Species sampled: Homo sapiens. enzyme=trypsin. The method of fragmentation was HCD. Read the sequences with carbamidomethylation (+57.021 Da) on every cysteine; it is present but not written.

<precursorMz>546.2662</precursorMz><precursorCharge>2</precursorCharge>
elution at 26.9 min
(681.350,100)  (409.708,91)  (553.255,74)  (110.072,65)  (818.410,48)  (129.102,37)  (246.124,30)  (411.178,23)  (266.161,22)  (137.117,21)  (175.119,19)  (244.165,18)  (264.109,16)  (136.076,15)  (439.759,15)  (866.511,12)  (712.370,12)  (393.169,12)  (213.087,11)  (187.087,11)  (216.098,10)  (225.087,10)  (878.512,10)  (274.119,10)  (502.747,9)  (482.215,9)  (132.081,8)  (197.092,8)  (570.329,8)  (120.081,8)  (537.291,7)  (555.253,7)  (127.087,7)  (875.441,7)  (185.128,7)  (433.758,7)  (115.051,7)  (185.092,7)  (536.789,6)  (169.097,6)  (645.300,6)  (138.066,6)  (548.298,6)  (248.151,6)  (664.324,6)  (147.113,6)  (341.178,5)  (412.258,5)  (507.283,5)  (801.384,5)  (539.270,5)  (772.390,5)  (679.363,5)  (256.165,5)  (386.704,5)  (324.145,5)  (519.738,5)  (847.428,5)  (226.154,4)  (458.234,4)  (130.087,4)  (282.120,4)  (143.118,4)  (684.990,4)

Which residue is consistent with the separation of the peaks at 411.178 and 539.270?
Gap of 128.092 observed, consistent with residue mass 128.095 for lysine (K).

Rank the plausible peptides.
SWHKACFR, 99%

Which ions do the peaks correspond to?
175.119 is y1; 482.215 is y3; 553.255 is y4; 681.350 is y5; 341.178 is y5^2+; 818.410 is y6; 409.708 is y6^2+; 502.747 is y7^2+; 274.119 is b2; 411.178 is b3; 539.270 is b4; 664.324 is y5-17; 801.384 is y6-17; 393.169 is b3-18; 246.124 is a2; 266.161 is int HK; 324.145 is int WH; 110.072 is imm H; 120.081 is imm F

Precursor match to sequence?
The calculated m/z comes out at 546.2638, for an error of +4.4 ppm.

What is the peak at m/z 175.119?
For m/z 175.119, the assignment is y1: the last residue (R), charge 1+.